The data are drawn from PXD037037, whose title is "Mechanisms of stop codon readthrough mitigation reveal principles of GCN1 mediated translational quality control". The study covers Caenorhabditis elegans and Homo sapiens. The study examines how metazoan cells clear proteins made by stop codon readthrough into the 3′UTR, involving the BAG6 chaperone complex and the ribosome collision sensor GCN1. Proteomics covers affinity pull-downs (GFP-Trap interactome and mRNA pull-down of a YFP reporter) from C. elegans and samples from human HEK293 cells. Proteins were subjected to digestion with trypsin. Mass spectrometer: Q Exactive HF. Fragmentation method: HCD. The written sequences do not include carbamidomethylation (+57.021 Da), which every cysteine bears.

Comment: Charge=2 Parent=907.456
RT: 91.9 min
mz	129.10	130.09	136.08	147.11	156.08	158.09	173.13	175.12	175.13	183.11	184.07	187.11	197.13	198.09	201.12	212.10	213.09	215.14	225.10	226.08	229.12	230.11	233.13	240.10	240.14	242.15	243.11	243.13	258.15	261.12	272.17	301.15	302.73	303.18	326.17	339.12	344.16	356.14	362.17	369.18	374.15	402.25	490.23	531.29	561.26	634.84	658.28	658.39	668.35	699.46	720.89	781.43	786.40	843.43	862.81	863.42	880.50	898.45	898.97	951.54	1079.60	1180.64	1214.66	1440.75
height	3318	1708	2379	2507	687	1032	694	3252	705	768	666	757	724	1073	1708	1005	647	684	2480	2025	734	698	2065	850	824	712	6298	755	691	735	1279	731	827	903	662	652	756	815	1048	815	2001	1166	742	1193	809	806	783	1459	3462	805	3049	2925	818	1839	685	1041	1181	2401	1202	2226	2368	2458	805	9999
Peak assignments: {"1440.75": "y12+", "243.11": "b2+", "668.35": "y5+", "175.12": "y1+", "720.89": "y12++", "781.43": "y6+", "225.10": "b2-H2O+", "1180.64": "y10+", "898.45": "p-H2O++", "136.08": "imm. Y", "1079.60": "y9+", "951.54": "y8+", "233.13": "int(PY-CO)", "226.08": "b2-NH3+", "374.15": "b3+", "843.43": "y14++", "201.12": "int(EV-CO)", "531.29": "y4+", "880.50": "y7+", "402.25": "y3+", "362.17": "int(PYT)", "158.09": "y1-NH3+", "212.10": "int(TQ-H2O)", "303.18": "y2+", "786.40": "y13++", "356.14": "b3-H2O+", "490.23": "int(PYTQ)", "261.12": "int(PY)", "229.12": "int(EV)", "301.15": "int(TQA)", "230.11": "int(TQ)"}
Proposed peptides: {"QNMPYTQAVIHEVQR": "99%"}
Modifications: none | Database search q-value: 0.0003 | From protein: CYtochrome P450 family (cyp-14a5, Q27531) | Location: 344-358